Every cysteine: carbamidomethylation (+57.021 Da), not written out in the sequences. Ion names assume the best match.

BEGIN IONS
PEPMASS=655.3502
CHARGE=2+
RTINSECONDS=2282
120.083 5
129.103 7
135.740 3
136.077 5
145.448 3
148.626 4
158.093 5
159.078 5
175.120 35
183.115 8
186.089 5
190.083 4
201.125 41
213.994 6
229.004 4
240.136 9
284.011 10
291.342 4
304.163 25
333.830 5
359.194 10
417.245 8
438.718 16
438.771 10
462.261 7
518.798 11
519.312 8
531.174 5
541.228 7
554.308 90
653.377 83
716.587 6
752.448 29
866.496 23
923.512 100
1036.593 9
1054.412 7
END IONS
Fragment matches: {"y_1 +R": 175.120, "y_2 +E": 304.163, "y_3 +I": 417.245, "y_4 +H": 554.308, "y_5 +V": 653.377, "y_6 +V": 752.448, "y_7 +N": 866.496, "y_8 +G": 923.512, "y_8++": 462.261, "y_9 +L": 1036.593, "y_9++": 518.798, "b_2 +TG": 159.078, "y_1-NH3": 158.093, "b_6-NH3": 541.228, "b_9-NH3++": 438.718}
Sequence: TGN[Deamidated]LGNVVHIER
Estimated probability: 99%
Could also be: none close
Modifications: deamidation on N3 | Chemical formula: C55H92N18O19 | Monoisotopic mass: 1308.6786 Da | Intensity explained: 73% | Cleavages seen: 10 of 11 | Source protein: Ribosomal protein eL22-like (RPL22L1, Q6P5R6) | Protein positions: 48-59 | Stretches of unproven order: T1-G2

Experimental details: Sample from Homo sapiens. Digestion enzyme: trypsin. Spectra were acquired by HCD fragmentation.